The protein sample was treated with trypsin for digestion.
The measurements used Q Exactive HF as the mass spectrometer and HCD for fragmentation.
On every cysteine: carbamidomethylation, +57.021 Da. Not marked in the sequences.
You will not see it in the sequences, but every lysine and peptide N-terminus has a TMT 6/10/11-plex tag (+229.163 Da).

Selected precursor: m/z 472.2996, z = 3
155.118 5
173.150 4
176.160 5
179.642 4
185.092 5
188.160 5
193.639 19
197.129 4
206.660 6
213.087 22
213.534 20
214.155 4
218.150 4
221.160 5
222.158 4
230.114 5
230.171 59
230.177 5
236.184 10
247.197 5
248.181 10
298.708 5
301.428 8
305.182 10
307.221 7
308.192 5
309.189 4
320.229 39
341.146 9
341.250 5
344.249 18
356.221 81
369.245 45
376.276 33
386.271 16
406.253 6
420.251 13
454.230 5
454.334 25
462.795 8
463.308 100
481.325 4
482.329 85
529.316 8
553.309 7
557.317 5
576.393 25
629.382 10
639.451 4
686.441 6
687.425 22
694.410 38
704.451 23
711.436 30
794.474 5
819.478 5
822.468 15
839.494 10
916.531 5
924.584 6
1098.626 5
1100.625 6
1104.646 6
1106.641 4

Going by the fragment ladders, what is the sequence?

The precursor ion at m/z 472.2996 carries charge 3+, so its neutral mass is 1413.877 Da.

For the y series, read from the C-terminus and start from water plus a proton (19.018):
y1 376.276: +357.258 = K(+229.16)
y2 463.308: +87.032 = S
y3 576.393: +113.085 = L/I
y4 704.451: +128.058 = Q
y5 819.478: +115.027 = D
y6 916.531: +97.053 = P
From the last y ion up to MH+: 498.35 = a gap that could be L/I + R, after taking off the terminal +229.16

b ions read from the N-terminal end; the starting point is a proton (1.007):
b1 386.271: +385.264 = R with the terminal +229.16
b(n) 711.436: +325.165 = a gap that this step does not resolve
b(n) 839.494: +128.058 = Q
Gap between the last b ion and the whole peptide (MH+, less water): 557.38 = a gap that this step does not resolve

Given the precursor mass, the b ion at 386.271 and the y ion at 916.531 break bonds that are 113.09 apart: L/I

Assigned peptide RLPDQLSK, theoretical mass 1413.871 Da. Caveat: nothing in these steps tells L from I.

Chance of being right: 99%
Marked peaks: 376.276 y1 | 463.308 y2 | 576.393 y3 | 704.451 y4 | 819.478 y5 | 916.531 y6 | 386.271 b1 | 193.639 b1++ | 298.708 b3++ | 711.436 b4 | 356.221 b4++ | 839.494 b5 | 420.251 b5++ | 686.441 y4-H2O | 687.425 y4-NH3 | 482.329 b2-NH3 | 694.410 b4-NH3 | 822.468 b5-NH3 | 185.092 int PD-CO | 213.087 int PD | 341.146 int PDQ | 454.230 int LPDQ | 230.171 tag ion